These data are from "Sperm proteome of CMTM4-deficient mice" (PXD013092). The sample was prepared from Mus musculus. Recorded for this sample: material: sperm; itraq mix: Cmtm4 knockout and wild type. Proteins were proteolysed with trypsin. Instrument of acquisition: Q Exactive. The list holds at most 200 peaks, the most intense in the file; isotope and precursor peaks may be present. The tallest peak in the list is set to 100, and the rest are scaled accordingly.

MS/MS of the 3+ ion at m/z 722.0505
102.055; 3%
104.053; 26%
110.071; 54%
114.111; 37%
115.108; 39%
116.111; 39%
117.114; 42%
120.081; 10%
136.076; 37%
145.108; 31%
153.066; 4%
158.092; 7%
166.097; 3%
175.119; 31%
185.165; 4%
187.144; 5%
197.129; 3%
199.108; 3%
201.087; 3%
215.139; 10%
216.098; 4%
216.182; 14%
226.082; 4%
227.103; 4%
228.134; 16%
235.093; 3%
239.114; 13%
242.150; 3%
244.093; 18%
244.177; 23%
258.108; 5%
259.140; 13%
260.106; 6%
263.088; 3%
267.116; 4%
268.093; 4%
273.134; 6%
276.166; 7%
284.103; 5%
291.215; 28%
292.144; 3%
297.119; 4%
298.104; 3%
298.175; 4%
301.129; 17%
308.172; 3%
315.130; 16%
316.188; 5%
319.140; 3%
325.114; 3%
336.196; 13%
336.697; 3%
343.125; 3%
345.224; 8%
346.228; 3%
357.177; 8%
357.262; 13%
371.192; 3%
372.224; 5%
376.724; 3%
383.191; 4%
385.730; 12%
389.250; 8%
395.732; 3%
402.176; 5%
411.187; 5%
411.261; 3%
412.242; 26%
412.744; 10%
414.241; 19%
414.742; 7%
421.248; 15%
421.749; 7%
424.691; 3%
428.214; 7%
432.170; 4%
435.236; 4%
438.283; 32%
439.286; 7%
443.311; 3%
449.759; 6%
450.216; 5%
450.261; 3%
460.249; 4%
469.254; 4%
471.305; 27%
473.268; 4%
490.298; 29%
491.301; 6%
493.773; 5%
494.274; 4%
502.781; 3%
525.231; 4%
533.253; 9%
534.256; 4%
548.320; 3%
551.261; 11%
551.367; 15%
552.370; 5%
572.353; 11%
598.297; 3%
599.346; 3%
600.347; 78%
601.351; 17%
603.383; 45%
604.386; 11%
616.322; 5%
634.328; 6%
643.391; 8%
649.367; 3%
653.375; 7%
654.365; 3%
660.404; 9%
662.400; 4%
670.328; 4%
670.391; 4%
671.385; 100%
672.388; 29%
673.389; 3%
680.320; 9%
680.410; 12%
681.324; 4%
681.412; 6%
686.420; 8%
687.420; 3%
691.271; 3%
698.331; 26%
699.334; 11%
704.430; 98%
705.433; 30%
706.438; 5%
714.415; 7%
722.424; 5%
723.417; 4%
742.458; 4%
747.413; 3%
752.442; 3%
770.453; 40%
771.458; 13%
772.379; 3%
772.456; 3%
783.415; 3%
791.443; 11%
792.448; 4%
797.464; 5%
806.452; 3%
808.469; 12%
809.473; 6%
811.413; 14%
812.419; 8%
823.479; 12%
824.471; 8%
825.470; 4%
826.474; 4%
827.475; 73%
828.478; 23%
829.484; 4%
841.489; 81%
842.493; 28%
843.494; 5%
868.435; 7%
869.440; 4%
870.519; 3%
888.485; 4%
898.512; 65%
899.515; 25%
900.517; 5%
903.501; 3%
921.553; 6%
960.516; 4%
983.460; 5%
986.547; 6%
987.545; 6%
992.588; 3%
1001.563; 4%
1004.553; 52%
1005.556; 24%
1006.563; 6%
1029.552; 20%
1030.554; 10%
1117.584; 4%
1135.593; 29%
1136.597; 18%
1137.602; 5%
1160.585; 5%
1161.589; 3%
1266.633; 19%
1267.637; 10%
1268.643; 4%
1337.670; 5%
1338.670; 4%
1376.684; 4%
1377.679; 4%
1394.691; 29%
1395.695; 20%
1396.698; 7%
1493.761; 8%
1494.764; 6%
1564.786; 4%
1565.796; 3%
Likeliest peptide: (+144.10)-VLNEAVGAMMYHTITLTR
Probability correct: 0.99
PTMs: an iTRAQ 4-plex tag on the N-terminus | Elemental formula: C92[13C]3H158N25[15N]O27S2 | Precursor error: -0.3 ppm | Explained intensity: 77% | Bond coverage: 17 of 17 | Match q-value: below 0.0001 | Protein match: C-terminal-binding protein 2 (Ctbp2, P56546) | Observed mass: 2163.130 Da
Assigned peaks: immonium E = 102.055, immonium M = 104.053, immonium H = 110.071, reporter = 114.111, reporter = 115.108, reporter = 116.111, reporter = 117.114, immonium Y = 136.076, tag ion = 145.108, y1-NH3 = 158.092, y1 = 175.119, internal TI-CO = 187.144, internal TI-H2O = 197.129, internal EA = 201.087, internal TI = 215.139, internal NE-CO = 216.098, a1 = 216.182, internal NE-H2O = 226.082, internal LN = 228.134, internal MM-CO = 235.093, internal HT = 239.114, internal NE = 244.093, b1 = 244.177, y2-NH3 = 259.140, internal GAM = 260.106, internal MM = 263.088, internal YH-CO = 273.134, y2 = 276.166, internal NEA-H2O = 297.119, internal TIT-H2O = 298.175, internal YH = 301.129, internal NEA = 315.130, internal TIT = 316.188, internal LNE = 357.177, b2 = 357.262, y3-NH3 = 372.224, y3 = 389.250, internal YHT = 402.176, y7-H2O++ = 412.242, y7-H2O++ isotope = 412.744, y7++ = 421.248, y7++ isotope = 421.749, internal LNEA = 428.214, internal MYH = 432.170, a3 = 443.311, b3 = 471.305, y4-NH3 = 473.268, y4 = 490.298, y4 isotope = 491.301, y8-H2O++ = 493.773, y8-H2O++ isotope = 494.274, y8++ = 502.781, a4 = 572.353, b4 = 600.347, b4 isotope = 601.351, y5 = 603.383, y5 isotope = 604.386, a5 = 643.391, b5-H2O = 653.375, b5 = 671.385, b5 isotope = 672.388, b5 2nd isotope = 673.389, y6-H2O = 686.420, y6-H2O isotope = 687.420, y6 = 704.430, y6 isotope = 705.433, y6 2nd isotope = 706.438, a6 = 742.458, b6-H2O = 752.442, b6 = 770.453, b6 isotope = 771.458, b13-H2O++ = 772.379, b6 2nd isotope = 772.456, y7-H2O = 823.479, b7 = 827.475, b7 isotope = 828.478, b7 2nd isotope = 829.484, y7 = 841.489, y7 isotope = 842.493, y7 2nd isotope = 843.494, a8 = 870.519, b8 = 898.512, b8 isotope = 899.515, b8 2nd isotope = 900.517, y8-H2O = 986.547, y8-H2O isotope = 987.545, a9 = 1001.563, y8 = 1004.553, y8 isotope = 1005.556, y8 2nd isotope = 1006.563, b9 = 1029.552, b9 isotope = 1030.554, y9-H2O = 1117.584, y9 = 1135.593, y9 isotope = 1136.597, y9 2nd isotope = 1137.602, b10 = 1160.585, b10 isotope = 1161.589, y10 = 1266.633, y10 isotope = 1267.637, y10 2nd isotope = 1268.643, y11 = 1337.670, y11 isotope = 1338.670, y12-H2O = 1376.684, y12-H2O isotope = 1377.679, y12 = 1394.691, y12 isotope = 1395.695, y12 2nd isotope = 1396.698, y13 = 1493.761, y13 isotope = 1494.764, y14 = 1564.786, y14 isotope = 1565.796